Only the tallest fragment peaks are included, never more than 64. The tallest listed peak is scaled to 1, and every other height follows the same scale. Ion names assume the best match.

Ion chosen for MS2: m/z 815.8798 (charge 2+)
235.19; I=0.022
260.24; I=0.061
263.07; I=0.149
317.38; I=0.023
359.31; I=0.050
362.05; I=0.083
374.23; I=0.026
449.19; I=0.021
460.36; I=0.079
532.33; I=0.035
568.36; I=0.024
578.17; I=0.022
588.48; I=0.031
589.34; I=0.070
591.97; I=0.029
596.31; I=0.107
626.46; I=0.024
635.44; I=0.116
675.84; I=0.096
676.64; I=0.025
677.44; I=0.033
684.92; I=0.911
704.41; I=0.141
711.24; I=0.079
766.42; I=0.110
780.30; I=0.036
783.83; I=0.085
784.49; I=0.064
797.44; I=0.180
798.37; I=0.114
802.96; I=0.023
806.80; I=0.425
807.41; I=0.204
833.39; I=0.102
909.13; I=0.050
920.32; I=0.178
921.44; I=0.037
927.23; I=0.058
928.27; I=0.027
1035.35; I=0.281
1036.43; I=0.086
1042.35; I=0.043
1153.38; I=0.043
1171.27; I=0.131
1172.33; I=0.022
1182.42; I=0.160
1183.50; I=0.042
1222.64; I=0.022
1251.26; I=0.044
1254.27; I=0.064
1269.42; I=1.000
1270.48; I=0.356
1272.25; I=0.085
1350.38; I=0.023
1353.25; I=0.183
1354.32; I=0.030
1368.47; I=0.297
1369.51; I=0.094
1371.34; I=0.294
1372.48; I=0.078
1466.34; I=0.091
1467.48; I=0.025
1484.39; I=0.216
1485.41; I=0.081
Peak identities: {"1269.42": "y11+", "684.92": "y12++", "806.80": "parent-H2O++", "1270.48": "y11+ iso1", "1368.47": "y12+", "1371.34": "b12+", "1035.35": "y9+", "1484.39": "b13+", "1353.25": "b12-H2O+", "920.32": "y8+", "1182.42": "y10+", "263.07": "b2+", "704.41": "y6+", "1171.27": "b10+", "635.44": "y11++", "766.42": "y13++", "596.31": "b5+", "833.39": "y7+", "675.84": "y12-H2O++", "1369.51": "y12+ iso1", "1466.34": "b13-H2O+", "1036.43": "y9+ iso1", "1272.25": "b11+", "362.05": "b3+", "1485.41": "b13+ iso1", "460.36": "y4+", "711.24": "b6+", "1372.48": "b12+ iso1", "589.34": "y5+", "1254.27": "b11-H2O+", "260.24": "y2+", "927.23": "b8+", "909.13": "b8-H2O+", "359.31": "y3+", "1042.35": "b9+", "1153.38": "b10-H2O+", "1183.50": "y10+ iso1", "921.44": "y8+ iso1", "780.30": "b7-H2O+", "1354.32": "b12-H2O+ iso1", "928.27": "b8+ iso1", "1467.48": "b13-H2O+ iso1", "1350.38": "y12-H2O+", "235.19": "a2+", "578.17": "b5-H2O+", "1172.33": "b10+ iso1", "449.19": "b4+"}
Proposed sequence: VYVSM[+15.9949]DSEDETVLK
Confidence in the match: 0.99
Molecular formula: C69H111N15O28S
Monoisotopic mass: 1629.7444 Da
Precursor mass error: +0.4 ppm
Share of listed intensity explained: 87%
Bonds covered: 13 of 13
Measured neutral mass: 1629.745 Da

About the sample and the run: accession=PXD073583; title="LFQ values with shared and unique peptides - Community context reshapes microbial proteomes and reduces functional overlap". Recorded for this sample: medium: YCFA medium. The sample was digested using trypsin. Fragmentation = CID. Fragments were measured at unit resolution, so match them within 0.5 m/z.